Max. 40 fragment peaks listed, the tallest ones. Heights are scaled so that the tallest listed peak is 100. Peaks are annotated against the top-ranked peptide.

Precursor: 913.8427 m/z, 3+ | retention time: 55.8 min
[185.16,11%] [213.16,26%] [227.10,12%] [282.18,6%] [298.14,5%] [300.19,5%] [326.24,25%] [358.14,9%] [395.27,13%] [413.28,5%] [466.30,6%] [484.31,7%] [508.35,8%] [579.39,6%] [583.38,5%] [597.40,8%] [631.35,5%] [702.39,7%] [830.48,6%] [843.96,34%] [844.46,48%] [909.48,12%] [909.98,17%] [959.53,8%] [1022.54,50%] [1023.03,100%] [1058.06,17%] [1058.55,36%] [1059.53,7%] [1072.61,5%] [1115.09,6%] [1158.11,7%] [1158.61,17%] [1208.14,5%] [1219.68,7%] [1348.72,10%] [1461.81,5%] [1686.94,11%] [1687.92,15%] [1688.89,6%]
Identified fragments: y6 at 631.35 | y7 at 702.39 | y8 at 830.48 | y9 at 959.53 | y10 at 1072.61 | y11 at 1219.68 | y12 at 1348.72 | y13 at 1461.81 | y16 at 1686.94 | y16^2+ at 843.96 | y17^2+ at 909.48 | y19^2+ at 1022.54 | y20^2+ at 1058.06 | y22^2+ at 1158.11 | b2 at 213.16 | b3 at 326.24 | a2 at 185.16 | internal-PE at 227.10 | internal-LAP at 282.18 | internal-APE at 298.14 | internal-LVS at 300.19 | internal-PEM at 358.14 | internal-LLVS at 413.28 | y16^2+ M+1 at 844.46 | y17^2+ M+1 at 909.98 | y19^2+ M+1 at 1023.03 | y22^2+ M+1 at 1158.61
Rank 1: VLLVSLAPEMPGAIEFIEKATANGIR [99%]
Modifications: none
Theoretical neutral mass: 2738.5041 Da
Error: +0.8 ppm
Matched intensity: 78%
Protein: N-acetylglucosamine-6-phosphate deacetylase (Amuc_0948, B2UQP5)
Organism: Akkermansia muciniphila
Order taken from the database: V1-L2, S5-L6, P8-E9, P11-A13, T21-R26

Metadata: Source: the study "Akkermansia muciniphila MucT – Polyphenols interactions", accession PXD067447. The origin of the sample is Akkermansia muciniphila ATCC BAA-835. Recorded for this sample: strain: MucT (ATCC BAA-835); material: cells; medium: basal medium; treatment: vehicle control; time: 12 h. Digestion protease: trypsin. Fragment spectra were generated by HCD and measured on Orbitrap Exploris 480.